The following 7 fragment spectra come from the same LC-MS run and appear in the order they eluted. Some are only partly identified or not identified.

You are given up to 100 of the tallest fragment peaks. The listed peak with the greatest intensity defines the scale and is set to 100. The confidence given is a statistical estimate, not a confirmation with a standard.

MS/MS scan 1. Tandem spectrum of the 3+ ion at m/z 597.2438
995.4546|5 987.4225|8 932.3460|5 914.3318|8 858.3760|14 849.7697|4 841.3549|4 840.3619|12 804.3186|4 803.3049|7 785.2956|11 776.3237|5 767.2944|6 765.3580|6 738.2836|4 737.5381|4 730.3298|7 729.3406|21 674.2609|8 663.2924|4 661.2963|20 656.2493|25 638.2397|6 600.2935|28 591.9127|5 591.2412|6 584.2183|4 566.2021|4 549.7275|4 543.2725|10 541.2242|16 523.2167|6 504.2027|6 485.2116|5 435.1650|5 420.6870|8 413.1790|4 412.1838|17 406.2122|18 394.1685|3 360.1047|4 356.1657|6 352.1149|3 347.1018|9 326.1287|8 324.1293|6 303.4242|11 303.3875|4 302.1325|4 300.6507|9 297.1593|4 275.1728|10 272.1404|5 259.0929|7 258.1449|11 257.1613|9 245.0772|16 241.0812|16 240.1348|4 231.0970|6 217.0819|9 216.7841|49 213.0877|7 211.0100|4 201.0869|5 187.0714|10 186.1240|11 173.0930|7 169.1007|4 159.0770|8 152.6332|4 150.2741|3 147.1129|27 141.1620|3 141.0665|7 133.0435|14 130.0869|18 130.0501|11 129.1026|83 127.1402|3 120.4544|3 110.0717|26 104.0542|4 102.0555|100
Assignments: 147.1129 = y1 +K, 275.1728 = y2 +Q, 406.2122 = y3 +M, 543.2725 = y4 +H, 272.1404 = y4^2, 600.2935 = y5 +G, 300.6507 = y5^2, 729.3406 = y6 +E, 858.3760 = y7 +E, 987.4225 = y8 +E, 738.2836 = y12^2, 187.0714 = b2 +EG, 674.2609 = b6, 803.3049 = b7 +E, 932.3460 = b8 +E, 129.1026 = y1-H2O, 130.0869 = y1-NH3, 257.1613 = y2-H2O, 258.1449 = y2-NH3, 356.1657 = y6-H2O^2, 840.3619 = y7-H2O, 841.3549 = y7-NH3, 420.6870 = y7-H2O^2, 485.2116 = y8-H2O^2, 549.7275 = y9-H2O^2, 297.1593 = b3-H2O, 412.1838 = b4-H2O, 541.2242 = b5-H2O, 656.2493 = b6-H2O, 785.2956 = b7-H2O, 914.3318 = b8-H2O, 102.0555 = a1, 159.0770 = a2, 591.2412 = precursor-H2O^3, 186.1240 = int GK, 217.0819 = int DE-CO, 231.0970 = int EE-CO, 241.0812 = int EE-H2O, 245.0772 = int DE, 259.0929 = int EE, 324.1293 = int EGH, 326.1287 = int GHM, 360.1047 = int DED, 104.0542 = imm. M, 110.0717 = imm. H
Suggested sequence: EGKDEDEEEEGHMQK 0.99

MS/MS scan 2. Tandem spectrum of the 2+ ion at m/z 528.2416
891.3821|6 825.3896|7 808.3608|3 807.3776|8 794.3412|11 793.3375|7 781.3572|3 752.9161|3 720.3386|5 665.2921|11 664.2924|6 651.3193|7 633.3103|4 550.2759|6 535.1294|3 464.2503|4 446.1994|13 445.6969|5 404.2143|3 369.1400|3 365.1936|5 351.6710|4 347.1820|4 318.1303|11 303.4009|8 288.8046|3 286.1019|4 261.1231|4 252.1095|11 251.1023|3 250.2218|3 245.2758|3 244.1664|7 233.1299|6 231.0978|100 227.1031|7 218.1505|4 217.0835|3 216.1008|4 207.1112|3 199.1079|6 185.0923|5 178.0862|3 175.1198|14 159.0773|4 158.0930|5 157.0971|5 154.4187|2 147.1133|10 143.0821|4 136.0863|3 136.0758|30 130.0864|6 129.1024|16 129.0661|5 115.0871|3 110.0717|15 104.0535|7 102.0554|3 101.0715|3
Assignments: 231.0978 = y2 +PD, 318.1303 = y3 +S, 252.1095 = b2 +HN, 365.1936 = b3 +I, 550.2759 = b5 +GQ, 651.3193 = b6 +T, 825.3896 = b8 +SS, 347.1820 = b3-H2O, 633.3103 = b6-H2O, 720.3386 = b7-H2O, 807.3776 = b8-H2O, 808.3608 = b8-NH3, 157.0971 = int SP-CO, 185.0923 = int SP, 101.0715 = imm. Q, 110.0717 = imm. H
Suggested sequence: HNIGQTSSPD 0.99

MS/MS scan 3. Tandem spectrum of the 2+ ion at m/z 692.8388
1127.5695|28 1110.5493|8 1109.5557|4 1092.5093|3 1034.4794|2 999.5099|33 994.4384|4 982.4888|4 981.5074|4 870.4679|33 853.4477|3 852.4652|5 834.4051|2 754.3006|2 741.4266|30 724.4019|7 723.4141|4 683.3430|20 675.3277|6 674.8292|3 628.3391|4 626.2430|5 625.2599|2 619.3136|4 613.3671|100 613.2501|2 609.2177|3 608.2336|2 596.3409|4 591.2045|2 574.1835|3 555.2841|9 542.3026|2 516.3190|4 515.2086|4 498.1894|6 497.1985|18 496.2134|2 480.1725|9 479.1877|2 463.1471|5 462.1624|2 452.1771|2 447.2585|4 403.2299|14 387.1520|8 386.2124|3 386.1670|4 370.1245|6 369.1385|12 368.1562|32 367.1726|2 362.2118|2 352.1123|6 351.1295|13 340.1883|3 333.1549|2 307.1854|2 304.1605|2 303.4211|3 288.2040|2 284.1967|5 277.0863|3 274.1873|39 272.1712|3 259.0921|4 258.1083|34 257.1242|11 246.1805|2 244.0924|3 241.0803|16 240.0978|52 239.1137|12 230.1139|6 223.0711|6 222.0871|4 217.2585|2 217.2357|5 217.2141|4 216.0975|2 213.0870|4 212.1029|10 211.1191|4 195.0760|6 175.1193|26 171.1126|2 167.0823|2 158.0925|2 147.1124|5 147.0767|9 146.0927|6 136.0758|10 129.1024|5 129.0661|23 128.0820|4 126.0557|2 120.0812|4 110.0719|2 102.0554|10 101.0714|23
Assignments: 175.1193 = y1 +R, 274.1873 = y2 +V, 403.2299 = y3 +E, 516.3190 = y4 +L, 613.3671 = y5 +P, 307.1854 = y5^2, 741.4266 = y6 +Q, 870.4679 = y7 +E, 999.5099 = y8 +E, 1127.5695 = y9 +Q, 258.1083 = b2 +Q[Deamidated]Q, 386.1670 = b3 +Q, 515.2086 = b4 +E, 158.0925 = y1-NH3, 596.3409 = y5-NH3, 723.4141 = y6-H2O, 724.4019 = y6-NH3, 362.2118 = y6-H2O^2, 852.4652 = y7-H2O, 853.4477 = y7-NH3, 981.5074 = y8-H2O, 982.4888 = y8-NH3, 1109.5557 = y9-H2O, 1110.5493 = y9-NH3, 555.2841 = y9-H2O^2, 619.3136 = y10-H2O^2, 240.0978 = b2-H2O, 241.0803 = b2-NH3, 368.1562 = b3-H2O, 369.1385 = b3-NH3, 497.1985 = b4-H2O, 626.2430 = b5-H2O, 754.3006 = b6-H2O, 102.0554 = a1, 230.1139 = a2, 257.1242 = int QQ, 259.0921 = int EE, 340.1883 = int PLE, 387.1520 = int QEE, 101.0714 = imm. Q
Suggested sequence: Q[Deamidated]QQEEQPLEVR 0.90; alternatively QQ[Deamidated]QEEQPLEVR 0.10

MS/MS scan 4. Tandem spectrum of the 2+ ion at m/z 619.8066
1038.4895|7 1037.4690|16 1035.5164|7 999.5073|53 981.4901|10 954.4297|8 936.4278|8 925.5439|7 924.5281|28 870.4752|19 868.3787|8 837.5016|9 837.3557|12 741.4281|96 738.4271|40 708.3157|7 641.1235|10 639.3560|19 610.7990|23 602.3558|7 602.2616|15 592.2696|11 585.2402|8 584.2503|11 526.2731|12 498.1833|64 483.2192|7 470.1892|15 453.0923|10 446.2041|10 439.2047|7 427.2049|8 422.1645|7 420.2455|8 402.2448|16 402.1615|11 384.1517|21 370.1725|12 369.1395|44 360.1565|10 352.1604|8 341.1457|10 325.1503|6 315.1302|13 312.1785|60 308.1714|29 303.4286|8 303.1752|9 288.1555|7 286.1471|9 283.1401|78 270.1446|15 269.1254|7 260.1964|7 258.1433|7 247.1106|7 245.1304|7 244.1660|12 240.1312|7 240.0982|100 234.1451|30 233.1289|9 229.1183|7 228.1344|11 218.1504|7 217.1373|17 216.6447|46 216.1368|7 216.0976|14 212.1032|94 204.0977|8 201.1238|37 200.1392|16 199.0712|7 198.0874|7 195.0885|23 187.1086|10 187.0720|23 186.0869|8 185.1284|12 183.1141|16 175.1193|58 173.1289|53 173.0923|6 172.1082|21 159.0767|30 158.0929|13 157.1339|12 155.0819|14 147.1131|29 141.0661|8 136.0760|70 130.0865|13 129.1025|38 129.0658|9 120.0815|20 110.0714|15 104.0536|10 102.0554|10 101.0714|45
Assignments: 175.1193 = y1 +R, 303.1752 = y2 +Q, 402.2448 = y3 +V, 741.4281 = y6 +PLE, 870.4752 = y7 +E, 999.5073 = y8 +E, 240.0982 = b2 +QE[Dehydrated], 369.1395 = b3 +E, 498.1833 = b4 +E, 708.3157 = b6 +PL, 837.3557 = b7 +E, 936.4278 = b8 +V, 158.0929 = y1-NH3, 286.1471 = y2-NH3, 981.4901 = y8-H2O, 101.0714 = a1, 212.1032 = a2, 341.1457 = a3, 470.1892 = a4, 610.7990 = precursor-H2O^2, 102.0554 = imm. E
Suggested sequence: QE[Dehydrated]EEPLEVQR 0.90

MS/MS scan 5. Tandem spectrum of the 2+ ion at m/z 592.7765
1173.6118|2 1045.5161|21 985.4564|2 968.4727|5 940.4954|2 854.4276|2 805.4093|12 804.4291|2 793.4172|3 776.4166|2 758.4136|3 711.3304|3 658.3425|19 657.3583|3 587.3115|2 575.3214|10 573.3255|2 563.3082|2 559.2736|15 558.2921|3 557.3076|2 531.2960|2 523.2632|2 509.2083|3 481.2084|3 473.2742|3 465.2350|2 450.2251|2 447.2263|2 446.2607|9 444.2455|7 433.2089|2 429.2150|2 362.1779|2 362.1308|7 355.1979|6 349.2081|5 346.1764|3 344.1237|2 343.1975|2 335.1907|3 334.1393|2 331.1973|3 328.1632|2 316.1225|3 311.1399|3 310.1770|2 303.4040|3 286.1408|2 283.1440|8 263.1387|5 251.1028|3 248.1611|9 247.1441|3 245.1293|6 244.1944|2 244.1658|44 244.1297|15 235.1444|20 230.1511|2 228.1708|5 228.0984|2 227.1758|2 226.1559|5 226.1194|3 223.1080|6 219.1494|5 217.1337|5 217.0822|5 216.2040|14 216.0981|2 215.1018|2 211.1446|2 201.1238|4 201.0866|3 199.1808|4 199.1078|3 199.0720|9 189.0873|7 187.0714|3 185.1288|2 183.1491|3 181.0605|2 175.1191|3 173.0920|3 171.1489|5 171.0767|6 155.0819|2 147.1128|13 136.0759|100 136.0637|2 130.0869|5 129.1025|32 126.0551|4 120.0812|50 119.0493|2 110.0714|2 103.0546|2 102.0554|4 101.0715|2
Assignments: 147.1128 = y1 +K, 244.1658 = y2 +P, 444.2455 = y4 +AQ[Deamidated], 559.2736 = y5 +D, 658.3425 = y6 +V, 805.4093 = y7 +F, 968.4727 = y8 +Y, 217.0822 = b2 +ES, 129.1025 = y1-H2O, 130.0869 = y1-NH3, 226.1559 = y2-H2O, 355.1979 = y3-H2O, 199.0720 = b2-H2O, 362.1308 = b3-H2O, 509.2083 = b4-H2O, 102.0554 = a1, 189.0873 = a2, 173.0920 = int AQ[Deamidated]-CO, 187.0714 = int DA, 201.0866 = int AQ[Deamidated], 215.1018 = int VD, 219.1494 = int FV-CO, 223.1080 = int SY-CO, 247.1441 = int FV, 251.1028 = int SY, 283.1440 = int YF-CO, 286.1408 = int VDA, 311.1399 = int YF, 433.2089 = int FVDA, 120.0812 = imm. F, 136.0759 = imm. Y
Suggested sequence: ESYFVDAQ[Deamidated]PK 0.98

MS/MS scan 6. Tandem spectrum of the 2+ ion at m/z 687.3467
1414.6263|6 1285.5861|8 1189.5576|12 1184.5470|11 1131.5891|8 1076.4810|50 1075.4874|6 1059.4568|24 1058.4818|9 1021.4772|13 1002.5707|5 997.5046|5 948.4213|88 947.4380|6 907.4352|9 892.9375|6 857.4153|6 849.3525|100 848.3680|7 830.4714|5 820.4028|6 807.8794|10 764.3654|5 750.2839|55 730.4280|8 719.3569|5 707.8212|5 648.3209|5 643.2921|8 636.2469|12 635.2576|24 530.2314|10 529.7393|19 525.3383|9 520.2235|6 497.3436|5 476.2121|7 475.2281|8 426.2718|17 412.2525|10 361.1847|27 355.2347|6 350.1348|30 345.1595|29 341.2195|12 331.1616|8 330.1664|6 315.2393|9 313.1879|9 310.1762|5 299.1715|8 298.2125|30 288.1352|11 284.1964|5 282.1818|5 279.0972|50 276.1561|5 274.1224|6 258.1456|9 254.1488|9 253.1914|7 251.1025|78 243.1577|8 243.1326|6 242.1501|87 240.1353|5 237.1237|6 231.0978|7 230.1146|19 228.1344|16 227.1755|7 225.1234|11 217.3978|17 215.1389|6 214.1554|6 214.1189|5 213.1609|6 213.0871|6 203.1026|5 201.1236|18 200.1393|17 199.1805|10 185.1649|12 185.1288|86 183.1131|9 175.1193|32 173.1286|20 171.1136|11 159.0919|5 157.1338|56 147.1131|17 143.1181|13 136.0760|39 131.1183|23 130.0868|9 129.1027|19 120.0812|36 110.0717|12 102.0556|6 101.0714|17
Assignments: 175.1193 = y1 +R, 361.1847 = y3 +GE, 475.2281 = y4 +N, 635.2576 = y5 +C[Carbamidomethyl], 750.2839 = y6 +N[Deamidated], 849.3525 = y7 +V, 948.4213 = y8 +V, 1076.4810 = y9 +Q, 1189.5576 = y10 +I, 185.1288 = b2 +AL, 298.2125 = b3 +I, 426.2718 = b4 +Q, 525.3383 = b5 +V, 1059.4568 = y9-NH3, 529.7393 = y9-H2O^2, 530.2314 = y9-NH3^2, 157.1338 = a2, 497.3436 = a5, 341.2195 = int IQV, 355.2347 = int LIQ, 101.0714 = imm. Q, 102.0556 = imm. E
Suggested sequence: ALIQVVN[Deamidated]C[Carbamidomethyl]NGER 0.55; alternatively ALIQVVNC[Carbamidomethyl]N[Deamidated]GER 0.45

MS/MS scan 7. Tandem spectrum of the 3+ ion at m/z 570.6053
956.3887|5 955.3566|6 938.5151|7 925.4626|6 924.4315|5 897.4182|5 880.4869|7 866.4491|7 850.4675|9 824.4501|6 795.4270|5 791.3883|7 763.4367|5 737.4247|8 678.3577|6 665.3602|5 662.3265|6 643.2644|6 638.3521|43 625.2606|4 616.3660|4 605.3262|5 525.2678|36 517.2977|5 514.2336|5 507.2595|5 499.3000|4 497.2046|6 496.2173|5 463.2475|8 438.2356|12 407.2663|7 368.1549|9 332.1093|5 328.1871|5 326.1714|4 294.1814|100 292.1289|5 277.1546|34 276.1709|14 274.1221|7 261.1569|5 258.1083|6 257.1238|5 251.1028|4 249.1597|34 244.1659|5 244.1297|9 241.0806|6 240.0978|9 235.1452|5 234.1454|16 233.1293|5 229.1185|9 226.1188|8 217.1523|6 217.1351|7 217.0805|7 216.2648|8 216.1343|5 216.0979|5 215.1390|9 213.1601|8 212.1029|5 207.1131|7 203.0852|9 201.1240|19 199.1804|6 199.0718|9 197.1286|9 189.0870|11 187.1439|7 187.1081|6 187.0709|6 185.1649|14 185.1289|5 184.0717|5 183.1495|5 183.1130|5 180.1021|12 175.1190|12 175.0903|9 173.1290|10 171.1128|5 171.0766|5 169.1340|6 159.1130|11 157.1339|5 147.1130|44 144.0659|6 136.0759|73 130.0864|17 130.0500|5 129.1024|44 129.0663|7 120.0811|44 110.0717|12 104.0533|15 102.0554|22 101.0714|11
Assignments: 147.1130 = y1 +K, 234.1454 = y2 +S, 438.2356 = y4 +GF, 525.2678 = y5 +S, 638.3521 = y6 +L, 737.4247 = y7 +V, 824.4501 = y8 +S, 791.3883 = y15^2, 257.1238 = b2 +QQ, 514.2336 = b4 +QE, 643.2644 = b5 +E, 129.1024 = y1-H2O, 130.0864 = y1-NH3, 216.1343 = y2-H2O, 507.2595 = y5-H2O, 240.0978 = b2-NH3, 368.1549 = b3-NH3, 496.2173 = b4-H2O, 497.2046 = b4-NH3, 625.2606 = b5-H2O, 955.3566 = b9-H2O, 101.0714 = a1, 226.1188 = int GSV-H2O, 244.1297 = int GSV, 292.1289 = int SGF, 102.0554 = imm. E, 120.0811 = imm. F
Suggested sequence: QQQEEEGGSVLSGFSK 0.99

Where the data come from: Cleaved with trypsin. Fragmentation technique: HCD.